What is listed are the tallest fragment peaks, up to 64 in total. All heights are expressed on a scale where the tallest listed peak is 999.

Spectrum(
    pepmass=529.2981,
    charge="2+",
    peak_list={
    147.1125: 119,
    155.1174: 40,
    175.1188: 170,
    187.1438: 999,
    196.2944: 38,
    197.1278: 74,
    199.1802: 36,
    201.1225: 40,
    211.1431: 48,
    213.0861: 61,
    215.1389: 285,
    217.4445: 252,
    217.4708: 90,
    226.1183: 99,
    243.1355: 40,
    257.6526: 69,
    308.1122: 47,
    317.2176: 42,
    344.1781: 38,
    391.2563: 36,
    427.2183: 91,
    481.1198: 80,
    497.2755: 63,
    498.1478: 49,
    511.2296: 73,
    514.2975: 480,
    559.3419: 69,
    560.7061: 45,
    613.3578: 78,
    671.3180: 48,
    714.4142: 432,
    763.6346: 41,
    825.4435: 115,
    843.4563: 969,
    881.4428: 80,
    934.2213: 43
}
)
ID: TLETVPLER
Probability: 99%
Lower-ranked matches: none
Modified residues: none | Molecular formula: C46H80N12O16 | Monoisotopic mass: 1056.5815 Da | Mass error: +0.1 ppm | Explained intensity: 73% | From protein: Heterogeneous nuclear ribonucleoproteins A2/B1 (HNRNPA2B1, P22626) | Protein's organism: Homo sapiens | Order not fixed by the main ion series: T1-L2, T4-V5, P6-E8
Assignments:
- 175.1188: y1
- 187.1438: a2
- 197.1278: b2-18
- 201.1225: int TV
- 211.1431: int PL
- 215.1389: b2
- 243.1355: int LE
- 257.6526: y4^2
- 344.1781: b3
- 427.2183: b4-18
- 497.2755: y4-17
- 514.2975: y4
- 714.4142: y6
- 825.4435: y7-18
- 843.4563: y7

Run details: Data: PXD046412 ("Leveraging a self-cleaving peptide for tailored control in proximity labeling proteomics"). Sample organism: Homo sapiens. Experimental condition: material: cells; extract: streptavidin pull-down of biotinylated proteins. Enzymatic digestion was performed using trypsin. Mass spectrometer: Q Exactive HF. Fragment peaks have been charge-reduced to 1+ wherever their charge could be determined.